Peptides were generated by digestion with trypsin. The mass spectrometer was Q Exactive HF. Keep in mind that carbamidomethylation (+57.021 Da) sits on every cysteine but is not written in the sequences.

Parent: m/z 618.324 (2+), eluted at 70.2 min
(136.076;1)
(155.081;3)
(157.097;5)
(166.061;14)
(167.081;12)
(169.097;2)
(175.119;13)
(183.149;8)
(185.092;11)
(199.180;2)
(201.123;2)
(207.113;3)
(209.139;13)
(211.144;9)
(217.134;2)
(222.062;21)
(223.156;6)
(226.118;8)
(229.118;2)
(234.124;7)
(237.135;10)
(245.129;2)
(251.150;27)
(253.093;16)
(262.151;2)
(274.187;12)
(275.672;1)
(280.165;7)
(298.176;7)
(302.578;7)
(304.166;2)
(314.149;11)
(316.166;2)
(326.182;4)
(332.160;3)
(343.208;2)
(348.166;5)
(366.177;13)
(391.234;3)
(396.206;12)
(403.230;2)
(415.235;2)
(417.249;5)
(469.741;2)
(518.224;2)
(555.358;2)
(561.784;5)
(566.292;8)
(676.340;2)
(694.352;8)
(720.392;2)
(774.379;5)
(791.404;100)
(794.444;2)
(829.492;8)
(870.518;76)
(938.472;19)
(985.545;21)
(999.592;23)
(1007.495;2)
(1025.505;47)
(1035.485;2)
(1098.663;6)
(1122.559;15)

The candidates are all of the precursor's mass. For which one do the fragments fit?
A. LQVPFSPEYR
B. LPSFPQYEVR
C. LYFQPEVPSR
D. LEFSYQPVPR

B, which is LPSFPQYEVR.

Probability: 99%
Fragment matches:
136.076  immonium Y
157.097  PS-CO internal
167.081  PS-H2O internal
175.119  y1
183.149  a2
185.092  PS internal
201.123  EV-CO internal
211.144  b2
217.134  FP-CO internal
226.118  PQ internal
229.118  EV internal
245.129  FP internal
274.187  y2
280.165  b3-H2O
298.176  b3
314.149  PSF-H2O internal
332.160  PSF internal
396.206  y6 2+
403.230  y3
469.741  y7 2+
518.224  PQYE internal
561.784  y9 2+
566.292  y4
676.340  y5-H2O
694.352  y5
774.379  y6-NH3
791.404  y6
938.472  y7
1007.495  y8-H2O
1025.505  y8
1122.559  y9